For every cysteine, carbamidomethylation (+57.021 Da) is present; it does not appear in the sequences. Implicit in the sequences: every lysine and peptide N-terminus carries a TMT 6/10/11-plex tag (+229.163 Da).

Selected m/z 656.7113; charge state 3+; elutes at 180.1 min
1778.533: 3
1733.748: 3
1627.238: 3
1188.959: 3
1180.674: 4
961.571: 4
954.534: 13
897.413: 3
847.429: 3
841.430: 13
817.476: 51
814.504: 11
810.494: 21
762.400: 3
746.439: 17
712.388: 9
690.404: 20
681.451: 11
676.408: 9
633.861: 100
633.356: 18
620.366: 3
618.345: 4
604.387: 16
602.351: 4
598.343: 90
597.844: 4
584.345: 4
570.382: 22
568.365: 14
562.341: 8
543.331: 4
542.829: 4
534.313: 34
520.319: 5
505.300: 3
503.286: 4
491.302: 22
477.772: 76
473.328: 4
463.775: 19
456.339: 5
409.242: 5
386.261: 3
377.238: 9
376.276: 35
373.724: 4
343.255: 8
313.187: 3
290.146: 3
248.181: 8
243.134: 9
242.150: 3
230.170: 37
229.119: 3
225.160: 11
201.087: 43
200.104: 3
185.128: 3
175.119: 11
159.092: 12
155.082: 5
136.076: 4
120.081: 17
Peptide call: FGAQLAHIQALISGIEA
Confidence: 99%
Elemental formula: C87[13C]4H147N22[15N]O25 | Cleavages seen: 10 of 16 | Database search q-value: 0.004 | From protein: Keratin, type I cytoskeletal 19 (KRT19, P08727) | Species: Homo sapiens | Observed mass: 1967.112 Da | Peptide ends: one end was not made by the enzyme | Residues the ladder does not order: G2-A3, I12-A17
Fragment assignments:
m/z 633.86: b10 2+
m/z 598.34: b9 2+
m/z 477.77: b7 2+
m/z 817.48: b6
m/z 201.09: y2-H2O
m/z 230.17: cleaved tag
m/z 534.31: b8 2+
m/z 690.40: b11 2+
m/z 633.36: b4
m/z 120.08: imm. F
m/z 746.44: b5
m/z 954.53: b7
m/z 377.24: b1
m/z 243.13: int. IE
m/z 505.30: b3
m/z 200.10: int. AQ
m/z 185.13: int. LA
m/z 313.19: int. AQL
m/z 242.15: int. QL

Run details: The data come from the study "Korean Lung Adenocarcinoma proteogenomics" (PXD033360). The biological source of the sample is Homo sapiens. Recorded for this sample: material: lung tissue; clinical group: never-smoker lung adenocarcinoma without EGFR or ALK alteration; extract: tryptic peptides, high-pH reversed-phase fraction, global proteome; fraction: 24. The digesting enzyme was trypsin. MS/MS on Q Exactive, fragmentation by HCD.